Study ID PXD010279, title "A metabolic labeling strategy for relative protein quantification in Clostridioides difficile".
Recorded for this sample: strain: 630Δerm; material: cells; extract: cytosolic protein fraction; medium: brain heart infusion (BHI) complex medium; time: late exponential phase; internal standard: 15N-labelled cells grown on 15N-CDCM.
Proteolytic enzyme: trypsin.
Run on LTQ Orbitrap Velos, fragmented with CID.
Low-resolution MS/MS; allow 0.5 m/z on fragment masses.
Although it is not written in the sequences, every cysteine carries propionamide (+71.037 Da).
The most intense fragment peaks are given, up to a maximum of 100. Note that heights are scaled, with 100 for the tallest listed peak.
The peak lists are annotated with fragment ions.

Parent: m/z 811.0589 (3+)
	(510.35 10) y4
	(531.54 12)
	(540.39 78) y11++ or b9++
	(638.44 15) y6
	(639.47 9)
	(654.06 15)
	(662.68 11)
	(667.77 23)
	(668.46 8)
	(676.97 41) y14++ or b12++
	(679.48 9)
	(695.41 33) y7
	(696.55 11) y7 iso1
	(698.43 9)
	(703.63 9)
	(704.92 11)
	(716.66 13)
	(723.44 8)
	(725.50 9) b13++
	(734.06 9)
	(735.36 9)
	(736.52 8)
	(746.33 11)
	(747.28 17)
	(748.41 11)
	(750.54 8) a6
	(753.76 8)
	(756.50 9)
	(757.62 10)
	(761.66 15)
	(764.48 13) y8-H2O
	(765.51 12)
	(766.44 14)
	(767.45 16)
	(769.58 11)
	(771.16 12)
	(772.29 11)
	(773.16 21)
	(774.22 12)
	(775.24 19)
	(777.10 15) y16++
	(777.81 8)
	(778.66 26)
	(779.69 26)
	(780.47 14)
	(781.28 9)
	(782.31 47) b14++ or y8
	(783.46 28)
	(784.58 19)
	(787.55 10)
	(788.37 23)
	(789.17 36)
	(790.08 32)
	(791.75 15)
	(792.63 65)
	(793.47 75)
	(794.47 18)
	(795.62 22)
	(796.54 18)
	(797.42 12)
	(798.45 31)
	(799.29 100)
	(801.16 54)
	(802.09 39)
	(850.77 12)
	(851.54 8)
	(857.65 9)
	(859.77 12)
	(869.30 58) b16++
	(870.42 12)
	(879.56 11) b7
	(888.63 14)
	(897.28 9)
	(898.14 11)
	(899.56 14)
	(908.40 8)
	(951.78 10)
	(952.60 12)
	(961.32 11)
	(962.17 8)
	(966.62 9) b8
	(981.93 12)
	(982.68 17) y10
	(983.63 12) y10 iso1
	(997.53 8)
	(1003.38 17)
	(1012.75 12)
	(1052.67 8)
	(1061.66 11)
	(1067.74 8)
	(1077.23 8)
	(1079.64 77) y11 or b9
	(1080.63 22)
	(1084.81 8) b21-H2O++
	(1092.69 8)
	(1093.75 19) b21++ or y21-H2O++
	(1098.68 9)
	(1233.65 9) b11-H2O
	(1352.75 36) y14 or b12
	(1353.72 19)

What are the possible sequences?
- KVYEEETSLDGTPLSSGGATYAR	secure, 99%

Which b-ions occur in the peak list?
b7, b8, b13 and b16.

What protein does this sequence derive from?
Peptidase, M20A family (CD630_19720, Q187T4), residues 378 to 400.

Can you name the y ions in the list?
y4, y6, y7, y10 and y16.

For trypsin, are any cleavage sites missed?
1, C-terminal to K1.